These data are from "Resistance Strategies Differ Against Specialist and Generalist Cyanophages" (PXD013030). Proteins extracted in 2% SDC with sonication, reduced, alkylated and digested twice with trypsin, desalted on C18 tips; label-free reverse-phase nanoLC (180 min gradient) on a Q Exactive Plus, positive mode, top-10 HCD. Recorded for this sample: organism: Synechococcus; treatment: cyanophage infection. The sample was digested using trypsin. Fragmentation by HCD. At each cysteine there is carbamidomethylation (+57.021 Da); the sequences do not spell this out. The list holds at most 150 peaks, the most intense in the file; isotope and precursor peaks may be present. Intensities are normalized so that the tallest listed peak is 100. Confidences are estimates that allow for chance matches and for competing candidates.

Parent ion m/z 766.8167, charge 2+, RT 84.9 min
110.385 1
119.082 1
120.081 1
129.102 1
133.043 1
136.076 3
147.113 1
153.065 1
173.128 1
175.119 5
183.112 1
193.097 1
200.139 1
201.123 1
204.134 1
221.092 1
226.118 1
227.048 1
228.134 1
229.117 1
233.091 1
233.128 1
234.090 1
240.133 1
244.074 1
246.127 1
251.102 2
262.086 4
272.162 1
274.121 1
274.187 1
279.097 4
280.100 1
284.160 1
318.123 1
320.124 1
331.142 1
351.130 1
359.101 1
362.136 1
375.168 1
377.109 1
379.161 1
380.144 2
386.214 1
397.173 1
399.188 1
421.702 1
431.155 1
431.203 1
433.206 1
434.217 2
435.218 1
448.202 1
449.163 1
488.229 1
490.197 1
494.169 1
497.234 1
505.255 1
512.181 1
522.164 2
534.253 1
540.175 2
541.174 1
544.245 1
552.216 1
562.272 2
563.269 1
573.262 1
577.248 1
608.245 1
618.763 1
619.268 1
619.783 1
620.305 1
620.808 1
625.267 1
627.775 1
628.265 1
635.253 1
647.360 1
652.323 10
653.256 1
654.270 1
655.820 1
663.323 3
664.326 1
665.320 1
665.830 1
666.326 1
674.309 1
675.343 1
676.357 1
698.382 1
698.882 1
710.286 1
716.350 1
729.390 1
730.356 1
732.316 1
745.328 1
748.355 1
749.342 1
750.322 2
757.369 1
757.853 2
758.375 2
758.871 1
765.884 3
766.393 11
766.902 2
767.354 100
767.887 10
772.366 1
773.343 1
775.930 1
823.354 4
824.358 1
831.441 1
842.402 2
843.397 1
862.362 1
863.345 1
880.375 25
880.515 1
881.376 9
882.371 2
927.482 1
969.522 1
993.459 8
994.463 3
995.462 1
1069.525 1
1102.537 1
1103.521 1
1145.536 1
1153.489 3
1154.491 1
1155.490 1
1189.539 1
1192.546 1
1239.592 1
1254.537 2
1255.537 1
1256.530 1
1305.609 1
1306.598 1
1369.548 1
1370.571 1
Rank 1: YDTCIGCTQCVR
Probability correct: 0.99
Modified residues: only the fixed ones
Calculated monoisotopic mass: 1531.6218 Da
Precursor mass error: -1.9 ppm
Backbone bonds with an ion: 10 of 11
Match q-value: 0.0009
Labelled peaks: 133.043 -> immonium C(cam); 136.076 -> immonium Y; 175.119 -> y1; 234.090 -> internal-TC-CO; 244.074 -> internal-TC-H2O; 246.127 -> internal-CI-CO; 251.102 -> a2; 262.086 -> internal-TC; 274.121 -> internal-CI; 274.187 -> y2; 279.097 -> b2; 280.100 -> b2 M+1; 331.142 -> internal-CIG; 359.101 -> internal-DTC-H2O; 362.136 -> b3-H2O; 375.168 -> internal-TCI; 377.109 -> internal-DTC; 380.144 -> b3; 434.217 -> y3; 435.218 -> y3 M+1; 488.229 -> y8-H2O^2; 490.197 -> internal-DTCI; 497.234 -> y8^2; 512.181 -> a4; 522.164 -> b4-H2O; 540.175 -> b4; 541.174 -> b4 M+1; 562.272 -> y4; 577.248 -> y9^2; 618.763 -> y10-H2O^2; 619.268 -> y10-H2O^2 M+1; 625.267 -> a5; 627.775 -> y10^2; 635.253 -> b5-H2O; 653.256 -> b5; 663.323 -> y5; 664.326 -> y5 M+1; 710.286 -> b6; 823.354 -> y6; 824.358 -> y6 M+1; 862.362 -> y7-H2O; 863.345 -> y7-NH3; 880.375 -> y7; 881.376 -> y7 M+1; 993.459 -> y8; 994.463 -> y8 M+1; 995.462 -> y8 M+2; 1153.489 -> y9; 1154.491 -> y9 M+1; 1155.490 -> y9 M+2; 1254.537 -> y10; 1255.537 -> y10 M+1; 1256.530 -> y10 M+2